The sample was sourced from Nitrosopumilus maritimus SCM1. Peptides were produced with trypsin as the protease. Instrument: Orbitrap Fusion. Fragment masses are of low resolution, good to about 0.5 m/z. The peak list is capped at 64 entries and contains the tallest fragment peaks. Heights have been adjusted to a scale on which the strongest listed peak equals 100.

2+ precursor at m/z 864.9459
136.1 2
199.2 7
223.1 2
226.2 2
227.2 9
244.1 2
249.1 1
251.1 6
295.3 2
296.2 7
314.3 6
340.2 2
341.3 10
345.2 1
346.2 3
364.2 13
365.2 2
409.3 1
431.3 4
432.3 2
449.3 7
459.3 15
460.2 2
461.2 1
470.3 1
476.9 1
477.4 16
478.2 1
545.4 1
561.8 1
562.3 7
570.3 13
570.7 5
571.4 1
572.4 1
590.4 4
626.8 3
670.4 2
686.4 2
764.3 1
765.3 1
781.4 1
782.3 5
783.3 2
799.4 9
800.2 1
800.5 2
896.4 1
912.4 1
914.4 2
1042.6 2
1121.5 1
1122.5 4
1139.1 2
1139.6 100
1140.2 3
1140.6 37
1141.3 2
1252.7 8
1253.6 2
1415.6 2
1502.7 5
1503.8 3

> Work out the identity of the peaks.
m/z 1139.6: y10
m/z 477.4: b4
m/z 459.3: b4-18
m/z 570.3: y10^2+
m/z 341.3: y3
m/z 227.2: b2
m/z 799.4: y14-18^2+
m/z 1252.7: y11
m/z 199.2: a2
m/z 449.3: a4
m/z 296.2: b3-18
m/z 562.3: a5
m/z 314.3: b3
m/z 782.3: y7-18
m/z 1502.7: y13
m/z 1122.5: y10-17
m/z 590.4: b5
m/z 1503.8: y13 M+1
m/z 626.8: y11^2+
m/z 1253.6: y11 M+1
m/z 783.3: y7-18 M+1
m/z 686.4: y6
m/z 460.2: b4-18 M+1
m/z 478.2: b4 M+1
m/z 470.3: y4

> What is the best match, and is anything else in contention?
* LISYIPQNNSEEPPK, confident, 99%